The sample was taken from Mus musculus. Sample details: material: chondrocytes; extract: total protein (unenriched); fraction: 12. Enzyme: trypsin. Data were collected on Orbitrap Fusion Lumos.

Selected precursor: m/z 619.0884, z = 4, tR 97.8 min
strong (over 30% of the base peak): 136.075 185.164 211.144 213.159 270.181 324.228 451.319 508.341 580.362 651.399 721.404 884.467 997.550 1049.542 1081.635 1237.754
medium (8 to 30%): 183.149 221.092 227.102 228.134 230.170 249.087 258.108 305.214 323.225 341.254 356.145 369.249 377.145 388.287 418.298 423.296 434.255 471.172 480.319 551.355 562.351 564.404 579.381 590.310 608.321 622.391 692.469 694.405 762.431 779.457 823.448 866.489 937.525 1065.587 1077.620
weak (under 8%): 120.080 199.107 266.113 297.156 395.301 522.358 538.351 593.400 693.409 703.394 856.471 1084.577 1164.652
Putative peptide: (+304.21)-ESSIYLIGGSIPEEDAGK(+304.21)
Assignment confidence: confident
Alternatives: none
Elemental formula: C97[13C]14H179N21[15N]4O37 | Monoisotopic mass: 2472.3245 Da | Share of listed intensity explained: 38% | Species: Mus musculus | Order not fixed by the main ion series: I7-I11, P12-E13
Annotation: 136.075 Imm-Y, 228.134 IGG internal, 305.214 intact tag, 356.145 PEE internal, 434.255 b1, 451.319 y1, 471.172 PEED internal, 508.341 y2, 562.351 y3-NH3, 579.381 y3, 590.310 b3-H2O, 608.321 b3, 693.409 a4, 694.405 y4, 703.394 b4-H2O, 721.404 b4, 823.448 y5, 856.471 a5, 884.467 b5, 997.550 b6, 1049.542 y7